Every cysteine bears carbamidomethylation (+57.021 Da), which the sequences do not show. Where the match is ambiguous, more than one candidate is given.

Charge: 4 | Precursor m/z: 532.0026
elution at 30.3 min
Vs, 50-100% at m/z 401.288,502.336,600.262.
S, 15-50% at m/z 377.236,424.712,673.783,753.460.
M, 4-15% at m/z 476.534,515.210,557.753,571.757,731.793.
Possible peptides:
1. SPYEYHHDLGM(ox)NYTLIR	fairly confident, 90%
Modified residues: oxidation on M11
Monoisotopic mass: 2123.9735 Da
Error: +3.7 ppm
Intensity explained: 63%
Precursor neutral mass: 2123.981 Da
Peak labels: 401.288 is y3 | 502.336 is y4 | 515.210 is b8++ | 571.757 is b9++ | 600.262 is b10++ | 673.783 is b11++

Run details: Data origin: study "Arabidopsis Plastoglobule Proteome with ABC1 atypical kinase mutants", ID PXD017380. Organism(s): Arabidopsis thaliana. Experimental condition: strain: Col-0; time: 2.5 weeks growth; medium: soil, 16 hour photoperiod. The peptides come from proteins digested with trypsin. Data were collected on Q Exactive.